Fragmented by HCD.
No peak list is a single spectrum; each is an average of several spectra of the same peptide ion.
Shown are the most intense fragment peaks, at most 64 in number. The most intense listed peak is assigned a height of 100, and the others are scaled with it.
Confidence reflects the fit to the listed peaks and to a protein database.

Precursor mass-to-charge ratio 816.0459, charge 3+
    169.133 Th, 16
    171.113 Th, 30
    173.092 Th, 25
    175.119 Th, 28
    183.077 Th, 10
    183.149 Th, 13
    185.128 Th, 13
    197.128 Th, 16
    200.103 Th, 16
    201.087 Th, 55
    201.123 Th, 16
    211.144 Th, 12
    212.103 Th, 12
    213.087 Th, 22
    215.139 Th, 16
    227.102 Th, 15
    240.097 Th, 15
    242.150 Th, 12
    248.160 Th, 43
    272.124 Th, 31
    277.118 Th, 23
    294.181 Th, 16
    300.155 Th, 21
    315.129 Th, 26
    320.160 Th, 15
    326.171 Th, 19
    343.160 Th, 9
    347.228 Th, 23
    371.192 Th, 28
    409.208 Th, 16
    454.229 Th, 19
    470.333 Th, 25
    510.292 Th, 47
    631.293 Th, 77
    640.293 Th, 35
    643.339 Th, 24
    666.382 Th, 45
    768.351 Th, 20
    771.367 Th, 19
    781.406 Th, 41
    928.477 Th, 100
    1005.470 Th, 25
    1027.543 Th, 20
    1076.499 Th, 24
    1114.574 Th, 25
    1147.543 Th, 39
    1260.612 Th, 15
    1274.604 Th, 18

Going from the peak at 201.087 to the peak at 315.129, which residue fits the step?
Difference 114.042, in line with asparagine (N) (residue mass 114.043).

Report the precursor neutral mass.
It comes to 2445.116 Da, via (m/z − 1.00728) × 3.

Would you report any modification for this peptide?
Yes - carbamidomethylation on C11 and deamidation on N15.

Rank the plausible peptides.
AENPDIQQFEC[Carbamidomethyl]SVFN[Deamidated]GVYVTK
Match confidence: 99%
Also possible: none close

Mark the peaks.
y8+ (928.48); b2+ (201.09); y4+ (510.29); y6+ (666.38); y2+ (248.16); y7+ (781.41); b6+ (640.29); int N[Deamidated]GV (272.12); b3+ (315.13); a2+ (173.09); y10+ (1114.57); int FE (277.12); y3+ (347.23); int PD (213.09); y9+ (1027.54); b7+ (768.35); int PDIQ (454.23); int PDI (326.17); y11+ (1274.60); int VT (201.12); int GVY (320.16); int NP (212.10); int IQ (242.15); b2-H2O+ (183.08)